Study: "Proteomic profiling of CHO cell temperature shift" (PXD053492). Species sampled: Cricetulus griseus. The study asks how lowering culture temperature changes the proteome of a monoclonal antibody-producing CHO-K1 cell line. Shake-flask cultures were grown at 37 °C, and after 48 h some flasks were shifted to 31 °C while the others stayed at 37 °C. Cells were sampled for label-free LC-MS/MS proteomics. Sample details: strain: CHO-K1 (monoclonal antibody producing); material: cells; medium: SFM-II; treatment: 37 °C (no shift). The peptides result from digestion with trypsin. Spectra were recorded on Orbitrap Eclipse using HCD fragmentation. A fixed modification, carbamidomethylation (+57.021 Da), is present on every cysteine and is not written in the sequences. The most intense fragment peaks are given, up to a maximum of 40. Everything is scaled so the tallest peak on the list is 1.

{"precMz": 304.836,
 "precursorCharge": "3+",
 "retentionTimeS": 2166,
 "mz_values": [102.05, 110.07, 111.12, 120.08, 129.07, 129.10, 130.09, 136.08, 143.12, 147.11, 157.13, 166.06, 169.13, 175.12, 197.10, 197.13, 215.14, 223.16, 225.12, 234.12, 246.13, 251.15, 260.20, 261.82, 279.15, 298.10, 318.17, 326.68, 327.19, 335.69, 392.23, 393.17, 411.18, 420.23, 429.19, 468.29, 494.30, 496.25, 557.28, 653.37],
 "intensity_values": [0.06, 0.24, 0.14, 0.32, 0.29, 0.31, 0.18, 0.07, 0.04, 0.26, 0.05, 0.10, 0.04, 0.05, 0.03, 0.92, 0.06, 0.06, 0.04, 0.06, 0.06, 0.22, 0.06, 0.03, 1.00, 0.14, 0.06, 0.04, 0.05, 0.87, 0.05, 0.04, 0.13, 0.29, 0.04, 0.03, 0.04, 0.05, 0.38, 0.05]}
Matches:
- EILHCLK 0.85
- ELLHCLK 0.15
Modifications: only the fixed ones
Elemental formula: C40H69N11O11S
Monoisotopic mass: 911.4899 Da
Share of listed intensity explained: 63%
Bond coverage: 6 of 6
Precursor neutral mass: 911.486 Da
Identified fragments (top candidate):
102.05,a1
110.07,imm. H
129.10,y1-H2O
130.09,y1-NH3
147.11,y1
215.14,a2
223.16,internal LH-CO
225.12,b2-H2O
251.15,internal LH
260.20,y2
261.82,y6+++
279.15,y4++
298.10,internal HC
335.69,y5++
392.23,y6++
411.18,internal LHC
420.23,y3
557.28,y4